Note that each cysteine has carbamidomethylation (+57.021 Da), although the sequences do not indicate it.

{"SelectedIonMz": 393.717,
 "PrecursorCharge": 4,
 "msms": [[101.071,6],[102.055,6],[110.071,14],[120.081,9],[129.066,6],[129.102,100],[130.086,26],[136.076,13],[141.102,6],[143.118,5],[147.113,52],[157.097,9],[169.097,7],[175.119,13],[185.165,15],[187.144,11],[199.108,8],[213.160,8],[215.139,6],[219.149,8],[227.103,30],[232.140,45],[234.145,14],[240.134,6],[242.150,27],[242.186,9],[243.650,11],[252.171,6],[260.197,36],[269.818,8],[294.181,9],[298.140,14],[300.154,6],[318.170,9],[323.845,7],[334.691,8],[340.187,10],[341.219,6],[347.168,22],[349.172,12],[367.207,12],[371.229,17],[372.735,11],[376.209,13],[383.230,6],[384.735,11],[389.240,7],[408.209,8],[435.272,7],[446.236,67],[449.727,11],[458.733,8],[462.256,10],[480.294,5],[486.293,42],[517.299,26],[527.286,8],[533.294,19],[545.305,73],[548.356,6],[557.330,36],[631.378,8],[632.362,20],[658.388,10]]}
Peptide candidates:
1. KTHISTM[+15.9949]TVAPELK (99%)
Chemical formula: C68H118N18O22S
Matched intensity: 45%
Peaks accounted for: 129.102 [y1-H2O] | 147.113 [y1] | 232.140 [b4-NH3++] | 486.293 [y4] | 260.197 [y2] | 557.330 [y5] | 130.086 [y1-NH3] | 371.229 [y3-H2O] | 110.071 [Imm-H] | 298.140 [int. APE] | 367.207 [b3] | 449.727 [b8-H2O++] | 243.650 [y4++] | 340.187 [int. PEL] | 242.186 [y2-H2O] | 408.209 [b7++] | 458.733 [b8++] | 334.691 [b6++] | 389.240 [y3] | 102.055 [Imm-E] | 480.294 [b4]

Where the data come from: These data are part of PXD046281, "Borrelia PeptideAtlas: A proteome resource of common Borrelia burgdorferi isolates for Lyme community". The origin of the sample is Borreliella burgdorferi. Sample details: run type: fraction series; strain: B31-5A4; extract: total proteome, high pH reversed-phase fractionation; fraction: fraction 8.